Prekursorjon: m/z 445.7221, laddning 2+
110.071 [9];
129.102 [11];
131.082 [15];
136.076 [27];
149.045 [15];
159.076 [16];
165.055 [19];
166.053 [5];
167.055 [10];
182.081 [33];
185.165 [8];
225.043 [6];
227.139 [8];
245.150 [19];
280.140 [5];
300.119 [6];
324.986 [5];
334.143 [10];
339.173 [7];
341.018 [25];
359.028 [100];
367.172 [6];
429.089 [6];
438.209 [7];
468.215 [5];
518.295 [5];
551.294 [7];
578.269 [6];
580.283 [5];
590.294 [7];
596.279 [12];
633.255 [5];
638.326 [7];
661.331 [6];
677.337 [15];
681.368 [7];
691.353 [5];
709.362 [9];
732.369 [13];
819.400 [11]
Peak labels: y1 +Y (182.081) | y5 (590.294) | y6 +A (661.331) | y7 +A (732.369) | y8 +S (819.400) | b2 +AS (159.076) | b5 +AAH (438.209) | b7 +TG (596.279) | b8 +L (709.362) | b7-18 (578.269) | b8-18 (691.353) | a2 (131.082) | a8 (681.368) | internal AAH (280.140) | internal SAAH (367.172) | imm(H) (110.071) | imm(Y) (136.076)
Proposed peptide: ASAAHTGLY [0.99]
Mods: none | Formula: C39H59N11O13 | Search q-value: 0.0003 | Protein match: Platelet-derived growth factor receptor alpha (PDGFRA, P16234) | Location: 90-98 | Protein's organism: Homo sapiens | Order not fixed by the main ion series: T6-G7

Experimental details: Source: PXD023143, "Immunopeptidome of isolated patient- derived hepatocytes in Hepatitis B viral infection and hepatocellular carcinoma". The sample was obtained from Homo sapiens. No digest: the peptides were measured without adding a protease. Fragmentation was carried out by HCD, with Orbitrap Fusion Lumos as the instrument.